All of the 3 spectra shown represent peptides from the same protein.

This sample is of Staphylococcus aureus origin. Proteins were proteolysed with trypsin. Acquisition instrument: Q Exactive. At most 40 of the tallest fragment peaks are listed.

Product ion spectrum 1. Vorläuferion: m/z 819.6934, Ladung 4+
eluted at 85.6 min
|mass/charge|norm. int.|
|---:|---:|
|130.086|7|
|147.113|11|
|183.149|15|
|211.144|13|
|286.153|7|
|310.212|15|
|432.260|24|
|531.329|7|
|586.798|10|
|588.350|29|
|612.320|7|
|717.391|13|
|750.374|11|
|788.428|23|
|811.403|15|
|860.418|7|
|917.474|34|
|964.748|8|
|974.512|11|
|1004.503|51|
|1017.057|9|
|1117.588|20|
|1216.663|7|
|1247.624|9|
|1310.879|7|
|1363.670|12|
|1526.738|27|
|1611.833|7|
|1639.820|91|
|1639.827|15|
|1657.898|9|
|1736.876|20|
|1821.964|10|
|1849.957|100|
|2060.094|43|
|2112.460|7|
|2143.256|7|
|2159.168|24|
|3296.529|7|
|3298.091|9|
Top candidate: IIELTNHYGAHNYLPLPIVISEAEGVWVK [high, 99%]
Explained peaks:
* 147.113 = y1
* 432.260 = y3
* 531.329 = y4
* 588.350 = y5
* 717.391 = y6
* 788.428 = y7
* 917.474 = y8
* 1004.503 = y9
* 1117.588 = y10
* 1216.663 = y11
* 1363.670 = b12
* 1526.738 = b13
* 1639.820 = b14
* 1736.876 = b15
* 1849.957 = b16
* 2060.094 = b18
* 2159.168 = b19
* 130.086 = y1-NH3
* 811.403 = b14-H2O^2+
* 1611.833 = a14
* 1821.964 = a16
* 183.149 = int LP-CO
* 211.144 = int LP
* 286.153 = int VW
* 310.212 = int PIV

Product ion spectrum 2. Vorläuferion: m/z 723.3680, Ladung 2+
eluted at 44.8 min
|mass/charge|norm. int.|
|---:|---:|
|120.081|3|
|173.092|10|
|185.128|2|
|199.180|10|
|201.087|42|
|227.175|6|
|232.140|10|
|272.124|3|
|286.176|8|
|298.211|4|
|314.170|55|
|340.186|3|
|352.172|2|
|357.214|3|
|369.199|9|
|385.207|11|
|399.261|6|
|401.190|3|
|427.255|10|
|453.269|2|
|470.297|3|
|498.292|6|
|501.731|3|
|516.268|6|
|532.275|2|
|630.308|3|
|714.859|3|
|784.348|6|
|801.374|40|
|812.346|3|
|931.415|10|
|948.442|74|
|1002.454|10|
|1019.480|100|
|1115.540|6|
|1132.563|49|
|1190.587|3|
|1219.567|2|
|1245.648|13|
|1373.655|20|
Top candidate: AEIIAFNGNFHGR [high, 99%]
Explained peaks:
* 232.140 = y2
* 369.199 = y3
* 516.268 = y4
* 630.308 = y5
* 801.374 = y7
* 401.190 = y7^2+
* 948.442 = y8
* 1019.480 = y9
* 1132.563 = y10
* 1245.648 = y11
* 201.087 = b2
* 314.170 = b3
* 427.255 = b4
* 498.292 = b5
* 352.172 = y3-NH3
* 784.348 = y7-NH3
* 931.415 = y8-NH3
* 1002.454 = y9-NH3
* 501.731 = y9-NH3^2+
* 1115.540 = y10-NH3
* 173.092 = a2
* 286.176 = a3
* 399.261 = a4
* 470.297 = a5
* 714.859 = precursor-NH3^2+
* 185.128 = int IA
* 199.180 = int II-CO
* 227.175 = int II
* 298.211 = int IIA
* 120.081 = immonium F

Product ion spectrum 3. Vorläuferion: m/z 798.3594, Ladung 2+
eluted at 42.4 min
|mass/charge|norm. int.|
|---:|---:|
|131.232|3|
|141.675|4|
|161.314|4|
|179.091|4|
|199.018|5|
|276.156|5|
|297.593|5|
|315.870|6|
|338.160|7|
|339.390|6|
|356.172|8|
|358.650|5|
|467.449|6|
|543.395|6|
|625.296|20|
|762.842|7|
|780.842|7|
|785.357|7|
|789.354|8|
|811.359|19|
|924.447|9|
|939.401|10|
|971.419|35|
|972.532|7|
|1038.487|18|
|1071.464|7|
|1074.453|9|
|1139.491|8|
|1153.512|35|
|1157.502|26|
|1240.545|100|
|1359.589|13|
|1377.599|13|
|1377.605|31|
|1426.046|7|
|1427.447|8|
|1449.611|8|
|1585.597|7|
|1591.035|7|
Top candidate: AFHSDNLGEWYEK [high, 99%]
Explained peaks:
* 276.156 = y2
* 625.296 = y4
* 811.359 = y6
* 924.447 = y7
* 1038.487 = y8
* 1153.512 = y9
* 1240.545 = y10
* 1377.605 = y11
* 762.842 = y12^2+
* 356.172 = b3
* 785.357 = b7
* 971.419 = b9
* 1157.502 = b10
* 1449.611 = b12
* 1359.589 = y11-H2O
* 338.160 = b3-H2O
* 1139.491 = b10-H2O
* 789.354 = precursor-H2O^2+

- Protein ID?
  Ornithine aminotransferase 2 (rocD2, P60297).

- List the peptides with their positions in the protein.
  IIELTNHYGAHNYLPLPIVISEAEGVWVK (7-35), AFHSDNLGEWYEK (78-90), AEIIAFNGNFHGR (132-144).

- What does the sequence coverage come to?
  A total of 55 of 396 residues (14%).